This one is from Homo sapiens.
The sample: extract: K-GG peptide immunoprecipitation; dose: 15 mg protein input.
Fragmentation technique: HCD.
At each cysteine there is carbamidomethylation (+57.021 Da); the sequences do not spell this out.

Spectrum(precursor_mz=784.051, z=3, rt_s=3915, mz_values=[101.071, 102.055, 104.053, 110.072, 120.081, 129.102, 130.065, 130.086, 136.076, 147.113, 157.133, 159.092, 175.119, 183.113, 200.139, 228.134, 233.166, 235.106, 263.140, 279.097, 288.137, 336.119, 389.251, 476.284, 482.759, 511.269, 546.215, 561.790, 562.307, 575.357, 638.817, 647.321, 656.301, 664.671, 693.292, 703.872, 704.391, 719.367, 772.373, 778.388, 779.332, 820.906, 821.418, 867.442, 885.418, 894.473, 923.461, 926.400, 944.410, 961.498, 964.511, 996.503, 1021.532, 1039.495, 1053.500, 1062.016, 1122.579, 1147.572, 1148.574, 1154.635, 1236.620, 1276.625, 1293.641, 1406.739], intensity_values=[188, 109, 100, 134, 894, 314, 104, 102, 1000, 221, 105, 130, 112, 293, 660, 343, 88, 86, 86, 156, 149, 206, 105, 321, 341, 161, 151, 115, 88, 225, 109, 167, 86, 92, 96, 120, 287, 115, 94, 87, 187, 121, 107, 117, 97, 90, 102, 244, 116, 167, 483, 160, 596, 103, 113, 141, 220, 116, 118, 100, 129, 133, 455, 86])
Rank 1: QVYDGFSFIGN(+0.98)TGPYEVSKKL
Confidence: 60%
Other contenders: something unlisted - 40%
Neutral mass: 2349.131 Da
Interpreted peaks: 1406.739: y13+, 703.872: y13++, 894.473: y16++, 1062.016: y19++, 228.134: b2+, 944.410: b8+, 1276.625: y12-NH3+, 638.817: y12-NH3++, 1053.500: y19-NH3++, 546.215: b5-NH3+, 693.292: b6-NH3+, 779.332: b7-H2O+, 926.400: b8-H2O+, 1039.495: b9-H2O+, 101.071: a1+, 200.139: a2+, 778.388: parent-NH3+++, 336.119: internal-YDG, 102.055: immonium E, 120.081: immonium F, 136.076: immonium Y